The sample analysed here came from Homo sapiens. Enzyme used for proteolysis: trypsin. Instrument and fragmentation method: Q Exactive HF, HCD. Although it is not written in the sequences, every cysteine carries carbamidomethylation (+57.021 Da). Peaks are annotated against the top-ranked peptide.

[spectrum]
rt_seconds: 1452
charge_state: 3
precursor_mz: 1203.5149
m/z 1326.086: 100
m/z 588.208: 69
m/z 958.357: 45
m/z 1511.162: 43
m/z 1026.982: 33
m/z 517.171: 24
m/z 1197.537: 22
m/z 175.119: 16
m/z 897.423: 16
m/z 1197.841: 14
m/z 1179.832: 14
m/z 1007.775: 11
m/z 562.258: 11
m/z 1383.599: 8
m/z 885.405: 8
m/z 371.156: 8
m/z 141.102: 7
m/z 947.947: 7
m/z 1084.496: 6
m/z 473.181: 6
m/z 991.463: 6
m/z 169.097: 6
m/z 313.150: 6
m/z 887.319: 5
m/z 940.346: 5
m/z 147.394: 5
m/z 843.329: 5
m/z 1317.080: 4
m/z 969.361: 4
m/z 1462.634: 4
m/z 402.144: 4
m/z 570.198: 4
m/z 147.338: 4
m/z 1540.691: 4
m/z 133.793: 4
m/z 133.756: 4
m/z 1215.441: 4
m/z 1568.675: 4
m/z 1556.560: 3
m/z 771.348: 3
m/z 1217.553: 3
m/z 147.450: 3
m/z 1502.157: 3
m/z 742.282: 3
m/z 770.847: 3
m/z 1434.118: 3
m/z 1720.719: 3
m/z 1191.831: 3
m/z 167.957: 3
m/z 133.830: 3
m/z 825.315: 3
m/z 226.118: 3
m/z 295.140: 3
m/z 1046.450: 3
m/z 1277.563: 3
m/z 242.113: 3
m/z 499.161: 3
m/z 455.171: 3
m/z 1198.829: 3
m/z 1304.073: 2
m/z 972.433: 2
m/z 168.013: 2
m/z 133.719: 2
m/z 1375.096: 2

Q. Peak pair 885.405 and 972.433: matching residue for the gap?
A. The peaks are 87.028 apart, matching serine (S) with residue mass 87.032.

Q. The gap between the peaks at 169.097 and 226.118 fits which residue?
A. Taking the difference yields 57.021, in agreement with glycine (G), residue mass 57.021.

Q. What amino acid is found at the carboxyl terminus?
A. The residue is arginine (R).

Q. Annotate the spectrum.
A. y1 = 175.12, y5 = 562.26, y8 = 885.41, y9 = 972.43, y15 = 1540.69, y15^2 = 770.85, y17^2 = 897.42, y18^2 = 947.95, y19^2 = 991.46, y20^2 = 1026.98, y21^2 = 1084.50, y23^2 = 1197.54, y24^2 = 1277.56, y25^2 = 1326.09, y26^2 = 1383.60, y27^2 = 1434.12, y28^2 = 1462.63, y29^2 = 1511.16, y30^2 = 1568.68, y33^2 = 1720.72, y34^3 = 1179.83, b2 = 169.10, b3 = 226.12, b4 = 313.15, b5 = 473.18, b6 = 588.21, b8 = 742.28, b9 = 843.33, b10 = 958.36, b12 = 1215.44, b15 = 1556.56, y25-H2O^2 = 1317.08, y26-NH3^2 = 1375.10, y29-H2O^2 = 1502.16, b4-H2O = 295.14, b5-H2O = 455.17, b6-H2O = 570.20, b9-H2O = 825.32, b10-H2O = 940.35, a2 = 141.10, prec-NH3^3 = 1197.84, internal PGS = 242.11, internal DPGT = 371.16, internal PGSC = 402.14, internal PGSCD = 517.17, y15^2 13C = 771.35

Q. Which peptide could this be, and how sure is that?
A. APGSCDPGTDPCPEDASTPRPPEASSSPPEGSQDR
Certainty: high, 95%
Also possible: none